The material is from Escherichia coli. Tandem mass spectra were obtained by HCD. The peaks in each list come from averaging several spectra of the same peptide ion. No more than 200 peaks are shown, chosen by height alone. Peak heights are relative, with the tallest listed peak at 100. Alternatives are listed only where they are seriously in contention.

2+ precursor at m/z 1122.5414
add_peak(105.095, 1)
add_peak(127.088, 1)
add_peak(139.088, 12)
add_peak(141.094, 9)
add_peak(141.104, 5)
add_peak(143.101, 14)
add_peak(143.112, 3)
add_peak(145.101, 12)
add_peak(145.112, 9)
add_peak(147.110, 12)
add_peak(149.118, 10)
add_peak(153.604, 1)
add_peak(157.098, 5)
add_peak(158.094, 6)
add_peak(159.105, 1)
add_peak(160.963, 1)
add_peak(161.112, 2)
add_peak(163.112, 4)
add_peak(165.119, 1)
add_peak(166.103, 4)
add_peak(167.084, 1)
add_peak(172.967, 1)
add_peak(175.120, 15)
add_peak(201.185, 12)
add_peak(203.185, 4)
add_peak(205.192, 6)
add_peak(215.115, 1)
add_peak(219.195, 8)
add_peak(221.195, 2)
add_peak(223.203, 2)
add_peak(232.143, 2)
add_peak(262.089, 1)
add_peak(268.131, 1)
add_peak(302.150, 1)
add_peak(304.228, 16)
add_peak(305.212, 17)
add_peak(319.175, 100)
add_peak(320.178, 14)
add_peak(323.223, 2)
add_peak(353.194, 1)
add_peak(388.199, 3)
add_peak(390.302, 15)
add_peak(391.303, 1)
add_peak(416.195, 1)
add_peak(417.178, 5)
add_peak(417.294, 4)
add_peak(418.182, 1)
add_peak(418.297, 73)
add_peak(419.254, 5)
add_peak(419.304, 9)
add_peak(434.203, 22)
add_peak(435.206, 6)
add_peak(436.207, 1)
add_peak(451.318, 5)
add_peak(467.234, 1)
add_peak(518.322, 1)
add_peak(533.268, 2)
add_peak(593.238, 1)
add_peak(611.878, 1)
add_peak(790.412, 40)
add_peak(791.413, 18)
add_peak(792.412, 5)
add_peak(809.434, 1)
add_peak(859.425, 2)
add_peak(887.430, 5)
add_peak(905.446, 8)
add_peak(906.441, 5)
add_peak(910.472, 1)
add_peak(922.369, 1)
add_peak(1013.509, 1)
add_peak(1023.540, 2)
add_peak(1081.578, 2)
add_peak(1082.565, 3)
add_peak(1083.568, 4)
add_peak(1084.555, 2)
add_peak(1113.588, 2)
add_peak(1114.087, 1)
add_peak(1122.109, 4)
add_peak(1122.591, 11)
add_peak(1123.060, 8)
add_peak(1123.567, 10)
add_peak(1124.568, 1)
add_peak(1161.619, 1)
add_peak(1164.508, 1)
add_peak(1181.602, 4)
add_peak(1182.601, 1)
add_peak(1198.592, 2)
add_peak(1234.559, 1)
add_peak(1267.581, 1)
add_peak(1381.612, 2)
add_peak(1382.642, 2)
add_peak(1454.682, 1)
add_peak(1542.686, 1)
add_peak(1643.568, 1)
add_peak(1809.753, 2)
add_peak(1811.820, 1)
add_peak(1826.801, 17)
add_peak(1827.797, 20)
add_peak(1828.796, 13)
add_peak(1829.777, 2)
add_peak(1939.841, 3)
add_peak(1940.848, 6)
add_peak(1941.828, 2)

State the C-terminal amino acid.
Arginine (R)

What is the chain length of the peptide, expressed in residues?
18 amino acid residues.

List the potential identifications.
[+304.2054]-LPSTC[+57.0215]FAEEN[+0.9840]GSIVN[+0.9840]SGR
ID confidence: confident, 99%

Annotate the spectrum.
y1-17: 158.094
y1: 175.120
y2-17: 215.115
y2: 232.143
int(TC[+57.0215]): 262.089
y3-17: 302.150
cleaved tag: 305.212
y3: 319.175
y3 13C: 320.178
a1: 390.302
a1 13C: 391.303
y4-18: 416.195
y4-17: 417.178
y4-17 13C: 418.182
b1: 418.297
b1 13C: 419.304
y4: 434.203
y4 13C: 435.206
y4 13C2: 436.207
y5: 533.268
int(PSTC[+57.0215]F): 593.238
y8: 790.412
y8 13C: 791.413
y8 13C2: 792.412
y9-18: 887.430
y9: 905.446
y9 13C: 906.441
b7: 1081.578
y12: 1234.559
y13: 1381.612
b10: 1454.682
y17-17: 1809.753
y17: 1826.801
y17 13C: 1827.797
y17 13C2: 1828.796
y17 13C3: 1829.777

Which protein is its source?
Formate dehydrogenase-O major subunit (fdoG, P32176), residues 614 to 631.

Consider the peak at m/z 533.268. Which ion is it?
m/z 533.268 corresponds to y5, i.e. the last 5 residues (VNSGR), charge 1+.

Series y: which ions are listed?
y1, y2, y3, y4, y5, y8, y9, y12, y13 and y17.

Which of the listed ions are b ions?
b1, b7 and b10.